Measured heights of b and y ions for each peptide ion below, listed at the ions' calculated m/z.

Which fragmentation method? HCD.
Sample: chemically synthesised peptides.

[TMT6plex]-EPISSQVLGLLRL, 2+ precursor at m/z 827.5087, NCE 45
359.213  100 b1
871.472  54 b6
1295.805  46 y12
1085.668  40 y10
571.393  28 y5
288.203  25 y2
569.350  24 b3
456.266  23 b2
656.382  22 b4
684.477  18 y6
970.541  15 b7
1198.752  13 y11
743.414  12 b5
998.636  12 y9
783.545  10 y7
911.604  9 y8

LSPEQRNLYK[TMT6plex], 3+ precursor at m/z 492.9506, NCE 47
376.276  100 y1
539.339  65 y2
525.817  43 y6²⁺
590.338  39 y7²⁺
201.123  22 b2
766.466  17 y4
638.864  15 y8²⁺
652.423  14 y3
461.787  4 y5²⁺
682.380  3 y9²⁺

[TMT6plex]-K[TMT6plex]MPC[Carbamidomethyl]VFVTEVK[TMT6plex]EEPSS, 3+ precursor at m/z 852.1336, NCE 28
660.882  100 b7²⁺
611.348  87 b6²⁺
290.135  81 y3
1133.133  75 b13²⁺
537.814  47 b5²⁺
775.927  47 b9²⁺
711.406  41 b8²⁺
1234.636  37 y9
905.478  31 y6
825.462  28 b10²⁺
488.280  22 b4²⁺
359.738  19 b2²⁺
1068.612  16 b12²⁺
1004.091  12 b11²⁺
1333.705  12 y10
419.177  9 y4
587.428  9 b1
1320.757  9 b7
294.218  6 b1²⁺
718.469  6 b2
1074.620  6 b5
1480.773  6 y11
193.082  3 y2
408.264  3 b3²⁺
548.220  3 y5
617.822  3 y9²⁺
1221.689  3 b6

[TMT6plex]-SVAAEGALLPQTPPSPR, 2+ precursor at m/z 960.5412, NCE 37
317.202  100 b1
815.446  88 b7
553.309  84 y5
487.308  81 b3
928.530  80 b8
879.468  79 y8
416.271  69 b2
687.387  58 b5
1041.614  53 b9
558.345  50 b4
744.409  42 b6
1233.695  42 y12
1504.812  29 y15
1433.775  26 y14
992.552  22 y9
1362.738  21 y13
272.172  19 y2
1105.636  14 y10
654.357  12 y6
175.119  11 y1
1176.674  10 y11
1603.880  10 y16
359.204  9 y3
456.257  7 y4
782.416  5 y7
440.238  3 y8²⁺
1266.725  3 b11
1367.773  3 b12

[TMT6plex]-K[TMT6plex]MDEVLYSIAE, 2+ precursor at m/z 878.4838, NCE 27
712.897  100 b8²⁺
804.957  64 b10²⁺
669.381  57 b7²⁺
769.439  45 b9²⁺
587.849  40 b6²⁺
531.307  15 b5²⁺
219.098  11 y2
1174.691  8 b6
833.496  6 b3
1061.607  5 b5
1337.754  5 b7
332.182  4 y3
419.214  4 y4
582.277  3 y5
1424.786  3 b8
148.060  2 y1
695.361  2 y6
962.538  2 b4
718.469  1 b2

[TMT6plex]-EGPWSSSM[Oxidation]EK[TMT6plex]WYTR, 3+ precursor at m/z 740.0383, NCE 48
175.119  100 y1
416.234  99 b2
359.213  88 b1
699.366  19 b4
439.230  16 y3
513.287  16 b3
786.398  16 b5
625.309  15 y4
276.167  13 y2
491.787  7 y5²⁺
873.430  6 b6
960.462  6 b7
982.567  5 y5